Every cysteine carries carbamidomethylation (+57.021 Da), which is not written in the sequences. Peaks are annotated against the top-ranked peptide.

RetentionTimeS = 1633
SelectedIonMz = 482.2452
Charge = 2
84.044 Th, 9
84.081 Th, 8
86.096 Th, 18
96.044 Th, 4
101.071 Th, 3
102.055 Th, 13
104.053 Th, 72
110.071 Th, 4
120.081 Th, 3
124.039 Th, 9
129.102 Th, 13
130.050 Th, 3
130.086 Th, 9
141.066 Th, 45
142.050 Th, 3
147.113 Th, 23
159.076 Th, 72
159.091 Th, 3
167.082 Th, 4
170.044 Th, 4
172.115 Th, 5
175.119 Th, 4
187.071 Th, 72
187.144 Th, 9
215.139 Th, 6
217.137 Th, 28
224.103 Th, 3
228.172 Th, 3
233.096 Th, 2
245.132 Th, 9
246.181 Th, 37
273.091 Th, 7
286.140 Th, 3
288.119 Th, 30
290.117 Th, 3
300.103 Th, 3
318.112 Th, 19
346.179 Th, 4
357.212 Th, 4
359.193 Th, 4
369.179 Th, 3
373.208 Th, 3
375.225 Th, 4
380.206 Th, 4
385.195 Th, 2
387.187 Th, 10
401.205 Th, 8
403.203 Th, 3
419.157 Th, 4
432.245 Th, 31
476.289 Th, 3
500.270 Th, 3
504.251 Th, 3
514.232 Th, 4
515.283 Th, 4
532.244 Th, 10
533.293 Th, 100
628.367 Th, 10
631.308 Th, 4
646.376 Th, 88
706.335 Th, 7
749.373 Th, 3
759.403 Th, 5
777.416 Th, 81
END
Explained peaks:
y1: 147.113
y2: 246.181
y3: 375.225
y4: 432.245
y5: 533.293
y6: 646.376
y7: 777.416
b2: 187.071
b3: 318.112
b5: 532.244
y1-18: 129.102
y1-17: 130.086
y2-18: 228.172
y3-18: 357.212
y5-18: 515.283
y6-18: 628.367
y7-18: 759.403
y7-18^2: 380.206
b3-18: 300.103
b5-18: 514.232
a2: 159.076
a3: 290.117
a5: 504.251
int(LT-28): 187.144
int(LT): 215.139
int(ML-28): 217.137
int(ML): 245.132
int(GEV): 286.140
int(TGE): 288.119
int(MLT): 346.179
int(TGEV): 387.187
int(LTGE): 401.205
int(MLTG): 403.203
immonium E-18: 84.044
immonium K-17: 84.081
immonium L/I: 86.096
immonium E: 102.055
immonium M: 104.053
Assignment: GEMLTGEVK
How sure: 0.99
Modifications: none; Monoisotopic mass: 962.4743 Da; Bonds covered: 7 of 8; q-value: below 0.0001; Protein's organism: Toxoplasma gondii; Neutral mass: 962.476 Da; Residues whose order the peaks leave open: G1-E2

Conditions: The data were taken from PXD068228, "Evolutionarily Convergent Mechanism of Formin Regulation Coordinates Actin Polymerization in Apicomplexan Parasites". Sample origin: Toxoplasma gondii ME49. Recorded for this sample: strain: ME49; extract: in-gel tryptic digest. Proteins were proteolysed with trypsin. Spectra from Orbitrap Eclipse.